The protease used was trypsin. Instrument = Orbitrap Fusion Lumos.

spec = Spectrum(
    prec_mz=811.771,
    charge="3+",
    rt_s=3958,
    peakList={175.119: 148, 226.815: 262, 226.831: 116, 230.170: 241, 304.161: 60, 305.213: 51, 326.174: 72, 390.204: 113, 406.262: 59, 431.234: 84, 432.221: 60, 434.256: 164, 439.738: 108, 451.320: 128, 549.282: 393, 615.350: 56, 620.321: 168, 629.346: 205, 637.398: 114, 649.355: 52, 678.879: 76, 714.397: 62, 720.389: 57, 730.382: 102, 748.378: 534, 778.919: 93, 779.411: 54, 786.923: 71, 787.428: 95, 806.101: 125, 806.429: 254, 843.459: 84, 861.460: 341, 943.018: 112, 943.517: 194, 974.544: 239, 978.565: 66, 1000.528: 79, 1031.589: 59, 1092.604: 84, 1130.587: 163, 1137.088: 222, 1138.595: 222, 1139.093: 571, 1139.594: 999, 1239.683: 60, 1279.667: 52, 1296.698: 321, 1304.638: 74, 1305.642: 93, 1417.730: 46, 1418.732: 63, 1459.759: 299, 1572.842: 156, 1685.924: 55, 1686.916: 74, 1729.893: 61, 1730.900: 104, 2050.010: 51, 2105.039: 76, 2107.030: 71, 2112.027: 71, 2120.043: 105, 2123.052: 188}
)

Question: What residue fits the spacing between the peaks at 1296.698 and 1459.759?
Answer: For a gap of 163.061, the match is tyrosine (Y), with residue mass 163.063.

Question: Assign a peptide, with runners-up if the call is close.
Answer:
1. (+304.21)-EDAQLLYGFNNK(+304.21)QER	99%

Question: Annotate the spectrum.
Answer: {"748.378": "b4", "549.282": "b2", "861.460": "b5", "1296.698": "y8", "1459.759": "y9", "806.429": "p-NH3+++ isotope", "974.544": "b6", "943.517": "y13++ isotope", "620.321": "b3", "434.256": "b1", "1572.842": "y10", "175.119": "y1", "806.101": "p-NH3+++", "943.018": "y13++", "730.382": "y9++", "787.428": "y10++ isotope", "843.459": "y11++", "1092.604": "y6", "1000.528": "y14++", "1686.916": "y11 isotope", "786.923": "y10++", "978.565": "y5", "1239.683": "y7", "304.161": "y2", "432.221": "y3", "406.262": "a1", "1685.924": "y11", "1279.667": "y8-NH3", "305.213": "cleaved tag"}

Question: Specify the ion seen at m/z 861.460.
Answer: m/z 861.460 represents b5, namely the first 5 residues (EDAQL), charge 1+.

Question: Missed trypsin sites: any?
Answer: 1 in total, after K12.

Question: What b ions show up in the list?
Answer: b1, b2, b3, b4, b5 and b6.

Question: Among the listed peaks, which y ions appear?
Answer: y1, y2, y3, y5, y6, y7, y8, y9, y10, y11, y13 and y14.